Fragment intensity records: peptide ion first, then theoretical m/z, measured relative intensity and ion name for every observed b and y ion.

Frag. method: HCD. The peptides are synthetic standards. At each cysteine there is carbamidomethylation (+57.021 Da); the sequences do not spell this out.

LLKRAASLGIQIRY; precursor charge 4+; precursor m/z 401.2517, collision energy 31
<pre>
[182.081] 60 [y1]
[226.137] 10 [y3 2+]
[227.175] 150 [b2]
[290.166] 20 [y4 2+]
[327.227] 20 [b6 2+]
[338.182] 330 [y2]
[370.742] 100 [b7 2+]
[427.285] 80 [b8 2+]
[451.266] 999 [y3]
[455.795] 460 [b9 2+]
[512.337] 70 [b10 2+]
[579.325] 899 [y4]
[653.446] 30 [b6]
[692.409] 20 [y5]
[740.478] 50 [b7]
[853.562] 10 [b8]
[910.583] 270 [b9]
</pre>

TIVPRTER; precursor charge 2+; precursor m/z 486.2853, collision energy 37
<pre>
[175.119] 999 [y1]
[215.139] 450 [b2]
[329.685] 150 [y5 2+]
[379.219] 120 [y6 2+]
[405.209] 70 [y3]
[658.363] 170 [y5]
[757.432] 70 [y6]
[797.452] 80 [b7]
</pre>

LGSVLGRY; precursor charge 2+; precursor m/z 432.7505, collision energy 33
<pre>
[171.113] 360 [b2]
[182.081] 270 [y1]
[254.648] 20 [y4 2+]
[258.145] 150 [b3]
[304.182] 10 [y5 2+]
[338.182] 20 [y2]
[342.214] 20 [b7 2+]
[357.213] 30 [b4]
[395.204] 430 [y3]
[508.288] 899 [y4]
[607.356] 240 [y5]
[694.388] 450 [y6]
[751.410] 999 [y7]
</pre>

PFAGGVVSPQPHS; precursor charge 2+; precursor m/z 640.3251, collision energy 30
<pre>
[106.050] 20 [y1]
[243.109] 150 [y2]
[245.128] 979 [b2]
[316.166] 539 [b3]
[340.162] 999 [y3]
[373.187] 150 [b4]
[376.190] 10 [y7 2+]
[430.208] 220 [b5]
[468.220] 50 [y4]
[529.277] 450 [b6]
[565.273] 629 [y5]
[587.804] 100 [b12 2+]
[591.799] 20 [y12 2+]
[628.345] 210 [b7]
[652.305] 589 [y6]
[715.377] 130 [b8]
[751.373] 539 [y7]
[850.442] 110 [y8]
[907.463] 190 [y9]
[940.489] 160 [b10]
[964.485] 529 [y10]
[1035.522] 839 [y11]
[1037.542] 20 [b11]
[1182.590] 200 [y12]
</pre>

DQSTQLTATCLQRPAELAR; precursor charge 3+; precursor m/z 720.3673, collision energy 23
<pre>
[175.119] 50 [y1]
[244.093] 519 [b2]
[331.125] 120 [b3]
[406.741] 30 [y7 2+]
[432.173] 30 [b4]
[527.312] 30 [y9 2+]
[560.231] 60 [b5]
[607.327] 70 [y10 2+]
[657.851] 180 [y11 2+]
[673.315] 130 [b6]
[693.370] 380 [y12 2+]
[743.893] 939 [y13 2+]
[800.435] 599 [y14 2+]
[864.465] 539 [y15 2+]
[900.931] 20 [b16 2+]
[914.989] 340 [y16 2+]
[958.505] 999 [y17 2+]
</pre>

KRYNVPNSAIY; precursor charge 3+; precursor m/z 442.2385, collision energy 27
<pre>
[182.081] 999 [y1]
[295.165] 80 [y2]
[379.719] 10 [b6 2+]
[436.741] 60 [b7 2+]
[480.257] 240 [b8 2+]
[515.775] 729 [b9 2+]
[562.310] 30 [b4]
[572.317] 180 [b10 2+]
[661.378] 120 [b5]
[872.474] 10 [b7]
[1030.543] 140 [b9]
</pre>

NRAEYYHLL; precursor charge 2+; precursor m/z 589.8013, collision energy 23
<pre>
[245.186] 60 [y2]
[382.245] 60 [y3]
[467.712] 999 [b7 2+]
[471.231] 20 [b4]
[524.254] 769 [b8 2+]
[545.308] 20 [y4]
[634.294] 30 [b5]
[708.372] 10 [y5]
[797.358] 180 [b6]
[934.417] 80 [b7]
</pre>

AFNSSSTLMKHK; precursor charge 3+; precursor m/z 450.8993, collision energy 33
<pre>
[147.113] 529 [y1]
[219.113] 679 [b2]
[272.157] 30 [y4 2+]
[284.172] 999 [y2]
[328.699] 50 [y5 2+]
[333.156] 60 [b3]
[379.223] 60 [y6 2+]
[412.267] 320 [y3]
[422.739] 220 [y7 2+]
[466.255] 380 [y8 2+]
[509.771] 819 [y9 2+]
[534.263] 50 [b10 2+]
[543.307] 579 [y4]
[566.793] 939 [y10 2+]
[640.327] 140 [y11 2+]
[656.391] 420 [y5]
[757.439] 380 [y6]
[844.471] 589 [y7]
[931.503] 529 [y8]
[1018.535] 200 [y9]
[1132.578] 20 [y10]
</pre>

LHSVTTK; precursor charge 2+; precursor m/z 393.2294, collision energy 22
<pre>
[147.113] 90 [y1]
[248.160] 50 [y2]
[251.150] 529 [b2]
[336.687] 999 [y6 2+]
[338.182] 30 [b3]
[349.208] 60 [y3]
[437.251] 20 [b4]
[448.277] 50 [y4]
[535.309] 859 [y5]
[538.298] 20 [b5]
[639.346] 30 [b6]
[672.367] 110 [y6]
</pre>

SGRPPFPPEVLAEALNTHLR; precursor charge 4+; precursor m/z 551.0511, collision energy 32
<pre>
[175.119] 60 [y1]
[199.611] 10 [b4 2+]
[248.137] 60 [b5 2+]
[288.203] 40 [y2]
[301.162] 90 [b3]
[320.680] 30 [y5 2+]
[321.672] 60 [b6 2+]
[370.198] 240 [b7 2+]
[377.222] 30 [y6 2+]
[398.215] 40 [b4]
[412.741] 60 [y7 2+]
[418.724] 30 [b8 2+]
[425.262] 70 [y3]
[477.262] 40 [y8 2+]
[483.246] 40 [b9 2+]
[488.272] 60 [y13 3+]
[495.267] 20 [b5]
[512.780] 100 [y9 2+]
[520.623] 310 [y14 3+]
[526.310] 110 [y4]
[532.780] 40 [b10 2+]
[569.322] 70 [y10 2+]
[589.322] 20 [b11 2+]
[618.857] 60 [y11 2+]
[640.353] 280 [y5]
[642.336] 999 [b6]
[683.378] 30 [y12 2+]
[731.904] 230 [y13 2+]
[739.389] 20 [b7]
[753.437] 140 [y6]
[780.431] 180 [y14 2+]
[781.422] 70 [b15 2+]
[824.474] 150 [y7]
[953.516] 160 [y8]
[965.484] 80 [b9]
[1024.553] 200 [y9]
[1064.552] 30 [b10]
[1137.637] 110 [y10]
[1236.706] 40 [y11]
[1365.749] 10 [y12]
</pre>

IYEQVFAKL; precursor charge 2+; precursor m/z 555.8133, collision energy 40
<pre>
[132.102] 70 [y1]
[260.197] 999 [y2]
[277.155] 529 [b2]
[331.234] 490 [y3]
[406.197] 110 [b3]
[478.302] 629 [y4]
[534.256] 60 [b4]
[577.371] 230 [y5]
[633.324] 30 [b5]
[705.429] 110 [y6]
[834.472] 300 [y7]
[979.525] 10 [b8]
[997.535] 170 [y8]
</pre>

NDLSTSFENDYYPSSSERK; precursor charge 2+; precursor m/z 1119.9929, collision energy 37
<pre>
[147.113] 20 [y1]
[230.077] 769 [b2]
[303.214] 180 [y2]
[343.161] 599 [b3]
[430.193] 100 [b4]
[519.289] 80 [y4]
[606.321] 80 [y5]
[693.353] 50 [y6]
[765.341] 50 [b7]
[790.405] 999 [y7]
[953.469] 330 [y8]
[1116.532] 490 [y9]
[1231.559] 160 [y10]
[1345.602] 190 [y11]
[1474.645] 200 [y12]
[1621.713] 100 [y13]
[1708.745] 90 [y14]
[1809.793] 50 [y15]
</pre>